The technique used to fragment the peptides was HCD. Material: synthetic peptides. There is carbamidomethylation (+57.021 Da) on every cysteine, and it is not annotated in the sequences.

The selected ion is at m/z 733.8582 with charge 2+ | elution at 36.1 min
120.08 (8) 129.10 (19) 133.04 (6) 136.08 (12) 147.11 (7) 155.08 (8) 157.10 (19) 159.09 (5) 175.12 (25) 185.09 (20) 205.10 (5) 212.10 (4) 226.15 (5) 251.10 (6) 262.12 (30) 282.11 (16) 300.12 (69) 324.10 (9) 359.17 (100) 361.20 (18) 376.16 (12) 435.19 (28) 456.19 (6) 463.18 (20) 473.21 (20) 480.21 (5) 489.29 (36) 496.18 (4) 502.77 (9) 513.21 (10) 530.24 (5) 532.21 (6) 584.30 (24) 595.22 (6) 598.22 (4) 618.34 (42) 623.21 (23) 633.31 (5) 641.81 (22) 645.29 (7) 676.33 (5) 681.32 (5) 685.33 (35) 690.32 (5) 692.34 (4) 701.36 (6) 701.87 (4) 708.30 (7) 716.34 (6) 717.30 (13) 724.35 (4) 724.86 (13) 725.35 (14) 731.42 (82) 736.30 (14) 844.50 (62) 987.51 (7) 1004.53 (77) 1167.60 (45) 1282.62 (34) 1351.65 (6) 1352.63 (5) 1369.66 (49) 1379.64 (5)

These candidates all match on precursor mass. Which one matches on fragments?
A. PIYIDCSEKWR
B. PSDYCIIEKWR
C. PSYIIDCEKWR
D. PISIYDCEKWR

Final answer: B, PSDYCIIEKWR. A count of matched b and y ions gives 6 for A, 19 for B, 9 for C and 6 for D.

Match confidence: 99%
Fragment annotation: 133.04 -> immonium C(cam) | 136.08 -> immonium Y | 157.10 -> a2 | 159.09 -> immonium W | 175.12 -> y1 | 185.09 -> b2 | 282.11 -> b3-H2O | 300.12 -> b3 | 324.10 -> YC internal | 361.20 -> y2 | 435.19 -> a4 | 463.18 -> b4 | 489.29 -> y3 | 502.77 -> y7++ | 584.30 -> y8++ | 595.22 -> a5 | 618.34 -> y4 | 623.21 -> b5 | 641.81 -> y9++ | 676.33 -> y10-H2O++ | 685.33 -> y10++ | 708.30 -> a6 | 724.86 -> precursor-H2O++ | 725.35 -> precursor-NH3++ | 731.42 -> y5 | 736.30 -> b6 | 844.50 -> y6 | 987.51 -> y7-NH3 | 1004.53 -> y7 | 1167.60 -> y8 | 1282.62 -> y9 | 1351.65 -> y10-H2O | 1352.63 -> y10-NH3 | 1369.66 -> y10